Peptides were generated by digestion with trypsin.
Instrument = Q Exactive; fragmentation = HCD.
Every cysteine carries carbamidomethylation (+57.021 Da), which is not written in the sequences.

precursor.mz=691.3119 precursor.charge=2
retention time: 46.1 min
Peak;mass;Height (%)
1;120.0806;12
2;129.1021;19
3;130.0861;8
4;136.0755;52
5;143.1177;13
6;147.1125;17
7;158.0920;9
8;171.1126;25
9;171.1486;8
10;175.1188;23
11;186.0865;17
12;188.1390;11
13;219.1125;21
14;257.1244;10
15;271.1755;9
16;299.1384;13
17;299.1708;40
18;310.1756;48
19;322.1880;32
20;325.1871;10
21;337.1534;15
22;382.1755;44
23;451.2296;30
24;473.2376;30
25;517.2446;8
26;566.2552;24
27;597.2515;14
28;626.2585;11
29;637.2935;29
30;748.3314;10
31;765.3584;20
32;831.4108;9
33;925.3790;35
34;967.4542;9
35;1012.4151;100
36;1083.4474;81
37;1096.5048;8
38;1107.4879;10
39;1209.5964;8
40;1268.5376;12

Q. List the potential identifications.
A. LGQASCQADEFR
Posterior probability: 0.99

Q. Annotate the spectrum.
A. [(120.0806, "imm. F"), (143.1177, "a2"), (158.0920, "y1-NH3"), (171.1126, "b2"), (175.1188, "y1"), (186.0865, "int. GQ"), (257.1244, "int. GQA"), (271.1755, "a3"), (299.1708, "b3"), (322.1880, "y2"), (451.2296, "y3"), (566.2552, "y4"), (597.2515, "y10-H2O²⁺"), (626.2585, "y11-NH3²⁺"), (637.2935, "y5"), (748.3314, "y6-NH3"), (765.3584, "y6"), (925.3790, "y7"), (1012.4151, "y8"), (1083.4474, "y9"), (1268.5376, "y11")]

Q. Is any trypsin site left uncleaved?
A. No missed sites.

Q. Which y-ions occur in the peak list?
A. y1, y2, y3, y4, y5, y6, y7, y8, y9 and y11.